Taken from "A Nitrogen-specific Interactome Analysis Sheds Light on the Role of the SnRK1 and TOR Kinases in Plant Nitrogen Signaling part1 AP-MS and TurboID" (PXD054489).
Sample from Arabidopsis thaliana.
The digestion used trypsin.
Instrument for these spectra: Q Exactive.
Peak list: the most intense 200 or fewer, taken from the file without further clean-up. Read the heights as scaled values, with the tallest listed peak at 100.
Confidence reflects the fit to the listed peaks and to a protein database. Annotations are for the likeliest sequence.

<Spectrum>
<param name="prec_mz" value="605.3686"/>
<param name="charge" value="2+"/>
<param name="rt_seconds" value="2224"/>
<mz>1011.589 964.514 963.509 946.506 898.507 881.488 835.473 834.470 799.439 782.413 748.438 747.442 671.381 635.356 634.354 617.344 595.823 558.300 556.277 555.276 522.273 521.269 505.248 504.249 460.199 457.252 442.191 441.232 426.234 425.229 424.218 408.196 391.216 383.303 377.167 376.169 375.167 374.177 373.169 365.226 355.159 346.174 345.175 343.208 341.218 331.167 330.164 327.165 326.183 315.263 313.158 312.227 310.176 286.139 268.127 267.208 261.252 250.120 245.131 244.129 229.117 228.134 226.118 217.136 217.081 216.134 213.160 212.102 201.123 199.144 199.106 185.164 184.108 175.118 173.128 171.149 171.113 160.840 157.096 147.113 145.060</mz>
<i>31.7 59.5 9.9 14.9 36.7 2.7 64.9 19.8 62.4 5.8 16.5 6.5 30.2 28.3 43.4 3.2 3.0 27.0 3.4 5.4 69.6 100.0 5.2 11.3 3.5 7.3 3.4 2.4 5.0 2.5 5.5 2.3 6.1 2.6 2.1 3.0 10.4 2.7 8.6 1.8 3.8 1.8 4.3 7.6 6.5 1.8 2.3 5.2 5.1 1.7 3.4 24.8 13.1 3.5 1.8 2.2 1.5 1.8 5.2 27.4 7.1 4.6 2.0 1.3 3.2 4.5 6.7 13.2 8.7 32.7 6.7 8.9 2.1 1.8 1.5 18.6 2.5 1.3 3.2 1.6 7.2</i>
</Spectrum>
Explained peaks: 175.118 [y1+] | 343.208 [y3+] | 457.252 [y4+] | 558.300 [y5+] | 671.381 [y6+] | 799.439 [y7+] | 898.507 [y8+] | 1011.589 [y9+] | 199.144 [b2+] | 312.227 [b3+] | 326.183 [y3-NH3+] | 782.413 [y7-NH3+] | 391.216 [y7-H2O++] | 881.488 [y8-NH3+] | 171.149 [a2+] | 341.218 [int. LVQ] | 426.234 [int. ITNP]
Match: VVLVQITNPAR (prob. 99%)
Precursor error: -1.2 ppm
Explained intensity: 31%
Backbone bonds with an ion: 8 of 10
Precursor neutral mass: 1208.723 Da
Residues whose order the peaks leave open: P9-A10
Likely interfering peptide: SGVESILPNYK, charge 2, m/z 603.82; its peaks: 145.060 [b2+] | 147.113 [y1+] | 244.129 [b3+] | 310.176 [y2+] | 373.169 [b4+] | 424.218 [y3+] | 460.199 [b5+] | 521.269 [y4+] | 634.354 [y5+] | 747.442 [y6+] | 834.470 [y7+] | 963.509 [y8+]